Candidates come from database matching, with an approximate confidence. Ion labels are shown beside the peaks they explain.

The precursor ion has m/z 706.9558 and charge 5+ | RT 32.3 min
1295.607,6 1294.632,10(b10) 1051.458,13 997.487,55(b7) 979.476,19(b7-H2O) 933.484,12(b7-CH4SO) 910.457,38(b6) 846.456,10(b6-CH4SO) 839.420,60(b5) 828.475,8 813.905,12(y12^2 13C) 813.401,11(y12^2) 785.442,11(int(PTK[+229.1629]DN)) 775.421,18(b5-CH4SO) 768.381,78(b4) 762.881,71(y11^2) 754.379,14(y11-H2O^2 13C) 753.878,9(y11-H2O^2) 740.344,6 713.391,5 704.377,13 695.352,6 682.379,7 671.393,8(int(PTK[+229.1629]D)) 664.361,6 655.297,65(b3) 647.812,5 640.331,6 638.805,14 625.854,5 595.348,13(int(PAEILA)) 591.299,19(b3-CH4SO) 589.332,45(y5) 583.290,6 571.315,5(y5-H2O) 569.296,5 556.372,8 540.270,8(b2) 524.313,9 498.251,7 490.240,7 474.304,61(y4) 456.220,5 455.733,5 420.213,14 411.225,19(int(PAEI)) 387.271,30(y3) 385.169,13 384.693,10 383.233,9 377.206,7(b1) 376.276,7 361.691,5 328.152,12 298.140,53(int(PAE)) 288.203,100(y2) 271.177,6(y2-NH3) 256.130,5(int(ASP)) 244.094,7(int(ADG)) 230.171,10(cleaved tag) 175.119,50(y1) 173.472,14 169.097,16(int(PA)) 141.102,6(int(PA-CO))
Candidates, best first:
* [+229.1629]-M[+15.9949]YDLAASPAEILAADGATPTK[+229.1629]DNC[+47.9847]DSVIR (likely)
Measured neutral mass: 3529.743 Da

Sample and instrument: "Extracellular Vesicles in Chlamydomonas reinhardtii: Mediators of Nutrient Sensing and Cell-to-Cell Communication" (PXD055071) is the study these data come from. Species of origin: Chlamydomonas reinhardtii. Sample details: material: extracellular vesicles from culture medium. The sample was digested using trypsin. Instrument: Orbitrap Fusion (fragmentation by HCD).